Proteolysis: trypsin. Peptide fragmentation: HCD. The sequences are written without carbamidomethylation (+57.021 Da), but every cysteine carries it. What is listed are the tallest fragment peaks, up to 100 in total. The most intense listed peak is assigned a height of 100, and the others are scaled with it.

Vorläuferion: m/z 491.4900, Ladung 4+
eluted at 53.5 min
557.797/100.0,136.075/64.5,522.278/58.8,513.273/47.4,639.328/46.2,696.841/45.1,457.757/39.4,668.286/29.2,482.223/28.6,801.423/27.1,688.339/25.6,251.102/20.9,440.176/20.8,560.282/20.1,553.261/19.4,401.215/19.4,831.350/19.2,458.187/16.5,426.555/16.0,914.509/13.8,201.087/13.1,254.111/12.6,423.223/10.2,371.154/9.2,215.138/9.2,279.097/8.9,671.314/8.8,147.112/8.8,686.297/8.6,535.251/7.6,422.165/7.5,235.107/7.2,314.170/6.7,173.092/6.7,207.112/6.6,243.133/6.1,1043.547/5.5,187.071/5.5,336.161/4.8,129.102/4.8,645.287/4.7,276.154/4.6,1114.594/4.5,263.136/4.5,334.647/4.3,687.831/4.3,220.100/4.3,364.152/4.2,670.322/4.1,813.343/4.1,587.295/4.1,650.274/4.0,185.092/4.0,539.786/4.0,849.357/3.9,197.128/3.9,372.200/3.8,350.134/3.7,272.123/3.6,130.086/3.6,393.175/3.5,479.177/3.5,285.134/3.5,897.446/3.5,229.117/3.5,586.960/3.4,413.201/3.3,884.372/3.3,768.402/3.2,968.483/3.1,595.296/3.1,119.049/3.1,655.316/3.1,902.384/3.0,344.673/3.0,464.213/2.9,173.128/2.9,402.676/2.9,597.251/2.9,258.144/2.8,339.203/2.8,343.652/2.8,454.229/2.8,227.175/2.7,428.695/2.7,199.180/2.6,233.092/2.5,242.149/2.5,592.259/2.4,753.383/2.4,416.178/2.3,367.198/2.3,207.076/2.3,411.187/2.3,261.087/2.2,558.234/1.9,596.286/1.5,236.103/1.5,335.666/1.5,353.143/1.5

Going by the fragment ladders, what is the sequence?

The precursor ion (m/z 491.4900, charge 4+) has a neutral mass of 1961.931 Da.

The y-ion series, read from the C-terminus, with a start of 19.018 (water plus a proton):
y1 147.112: +128.094 = K
y2 276.154: +129.042 = E
y3 423.223: +147.069 = F
y4 560.282: +137.059 = H
y5 688.339: +128.057 = Q
y6 801.423: +113.084 = L/I
y7 914.509: +113.086 = L/I
y8 1043.547: +129.038 = E
y9 1114.594: +71.047 = A
Between the last y ion and the whole peptide (MH+): 848.34 = an unresolved gap

The b-ion series, read from the N-terminus, with a start of 1.007 (one proton):
b(n) 187.071: +186.064 = a gap (could be W, or A + D, or E + G, in either order)
b(n) 371.154: +184.083 = a gap (could be P + S, in either order)
b(n) 458.187: +87.033 = S
b(n) 686.297: +228.110 = a gap (could be D + L/I, or E + V, or M + P, in either order)
b(n) 849.357: +163.060 = Y

These steps get as far as {186.064}{184.083}S{228.110}YAELLQHFEK, leaving the gaps open. I and L are not distinguished.

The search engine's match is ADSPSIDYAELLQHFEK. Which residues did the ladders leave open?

186.064 = AD (calculated 186.064)
184.083 = SP (calculated 184.085)
228.110 = ID (calculated 228.111)
Total: 1961.937 Da calculated, 1961.931 Da from the precursor.

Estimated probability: 99%
Identified fragments: 147.112 is y1, 276.154 is y2, 423.223 is y3, 560.282 is y4, 688.339 is y5, 344.673 is y5++, 801.423 is y6, 401.215 is y6++, 914.509 is y7, 457.757 is y7++, 1043.547 is y8, 522.278 is y8++, 1114.594 is y9, 557.797 is y9++, 372.200 is y9+++, 639.328 is y10++, 426.555 is y10+++, 696.841 is y11++, 753.383 is y12++, 187.071 is b2, 371.154 is b4, 458.187 is b5, 686.297 is b7, 849.357 is b8, 129.102 is y1-H2O, 130.086 is y1-NH3, 258.144 is y2-H2O, 670.322 is y5-H2O, 671.314 is y5-NH3, 335.666 is y5-H2O++, 336.161 is y5-NH3++, 513.273 is y8-H2O++, 687.831 is y11-H2O++, 353.143 is b4-H2O, 440.176 is b5-H2O, 553.261 is b6-H2O, 668.286 is b7-H2O, 831.350 is b8-H2O, 902.384 is b9-H2O, 173.092 is internal AE-CO, 185.092 is internal SP, 199.180 is internal LL-CO, 201.087 is internal AE, 207.112 is internal YA-CO, 215.138 is internal EL-CO, 227.175 is internal LL, 229.117 is internal ID, 235.107 is internal YA, 242.149 is internal LQ, 243.133 is internal EL, 251.102 is internal DY-CO, 254.111 is internal SPS-H2O, 272.123 is internal SPS, 279.097 is internal DY, 285.134 is internal HF, 314.170 is internal AEL, 350.134 is internal DYA, 413.201 is internal PSID, 479.177 is internal DYAE, 136.075 is imm. Y